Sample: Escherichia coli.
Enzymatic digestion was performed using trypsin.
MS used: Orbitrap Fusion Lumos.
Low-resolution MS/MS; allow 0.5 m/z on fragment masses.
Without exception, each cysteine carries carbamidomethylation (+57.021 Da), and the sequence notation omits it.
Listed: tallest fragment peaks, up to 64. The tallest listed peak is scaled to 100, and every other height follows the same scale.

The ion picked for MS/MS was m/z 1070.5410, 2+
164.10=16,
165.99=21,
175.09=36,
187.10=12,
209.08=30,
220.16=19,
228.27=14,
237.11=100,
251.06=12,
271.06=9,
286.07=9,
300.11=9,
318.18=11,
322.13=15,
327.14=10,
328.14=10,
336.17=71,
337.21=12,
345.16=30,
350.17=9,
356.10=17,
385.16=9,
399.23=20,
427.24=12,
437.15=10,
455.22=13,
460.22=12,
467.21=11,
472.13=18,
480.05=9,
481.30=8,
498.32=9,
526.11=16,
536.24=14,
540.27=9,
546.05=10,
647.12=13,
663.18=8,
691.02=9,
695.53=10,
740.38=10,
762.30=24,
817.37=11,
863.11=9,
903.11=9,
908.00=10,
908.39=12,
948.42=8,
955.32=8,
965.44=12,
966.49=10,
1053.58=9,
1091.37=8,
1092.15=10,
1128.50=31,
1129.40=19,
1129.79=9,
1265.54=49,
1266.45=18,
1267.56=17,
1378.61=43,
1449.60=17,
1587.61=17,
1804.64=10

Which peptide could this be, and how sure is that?
VHVMSHALHYGTSVFEGIR (confidence 0.99)

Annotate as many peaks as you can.
237.11 (b2); 336.17 (b3); 1265.54 (y11); 1378.61 (y12); 175.09 (y1); 1128.50 (y10); 345.16 (y3); 209.08 (a2); 762.30 (b7); 1129.40 (y10 13C); 1266.45 (y11 13C); 1449.60 (y13); 536.24 (b5-H2O); 965.44 (y9); 908.39 (y8); 318.18 (b3-H2O); 467.21 (b4); 327.14 (y3-H2O); 328.14 (y3-NH3); 903.11 (y16++); 271.06 (y2-NH3); 948.42 (y9-NH3)

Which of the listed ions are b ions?
b2, b3, b4 and b7.

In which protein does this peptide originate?
Branched-chain-amino-acid aminotransferase (ilvE, P0AB82), residues 23 to 41.

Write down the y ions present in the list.
y1, y3, y8, y9, y10, y11, y12, y13 and y16.